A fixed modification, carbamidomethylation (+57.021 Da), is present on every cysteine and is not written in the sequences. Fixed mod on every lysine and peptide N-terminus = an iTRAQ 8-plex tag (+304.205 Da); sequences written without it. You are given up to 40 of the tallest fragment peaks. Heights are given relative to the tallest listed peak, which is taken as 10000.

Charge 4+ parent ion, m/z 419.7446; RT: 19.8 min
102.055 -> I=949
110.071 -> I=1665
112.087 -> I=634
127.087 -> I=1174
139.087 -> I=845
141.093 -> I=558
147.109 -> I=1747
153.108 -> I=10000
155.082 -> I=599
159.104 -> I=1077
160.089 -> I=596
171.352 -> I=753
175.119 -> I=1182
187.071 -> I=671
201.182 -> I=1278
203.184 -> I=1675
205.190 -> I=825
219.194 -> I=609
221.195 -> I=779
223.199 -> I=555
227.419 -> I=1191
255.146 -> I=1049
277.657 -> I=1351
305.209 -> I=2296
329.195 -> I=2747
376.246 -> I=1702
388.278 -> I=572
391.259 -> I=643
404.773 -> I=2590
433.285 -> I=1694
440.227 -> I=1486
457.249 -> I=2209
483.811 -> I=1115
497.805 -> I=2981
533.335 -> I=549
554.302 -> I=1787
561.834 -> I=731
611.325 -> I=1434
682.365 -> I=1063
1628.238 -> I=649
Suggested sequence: AKGEAGPQGPR
Reliability: 99%
Mods: only the fixed ones
Formula: C58[13C]14H122N22[15N]2O21
Precursor mass error: -8.0 ppm
Precursor neutral mass: 1674.949 Da
Order not shown by the fragments: G9-P10
Labelled peaks:
- 102.055: immonium E
- 112.087: immonium R-NH3
- 127.087: internal GP-CO
- 155.082: internal GP
- 175.119: y1
- 187.071: internal GE
- 255.146: y2-NH3
- 277.657: y5++
- 305.209: whole tag
- 329.195: y3
- 376.246: b1
- 404.773: b2++
- 433.285: b3++
- 440.227: y4-NH3
- 457.249: y4
- 497.805: b4++
- 533.335: b5++
- 554.302: y5
- 561.834: b6++
- 611.325: y6
- 682.365: y7

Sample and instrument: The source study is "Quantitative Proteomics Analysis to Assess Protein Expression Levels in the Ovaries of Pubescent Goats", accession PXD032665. Species sampled: Capra hircus. The sample: strain: Anhui white goat; material: ovary; itraq mix: prepubertal and pubertal ovaries. Protein digestion was performed with trypsin. The instrument was Q Exactive HF.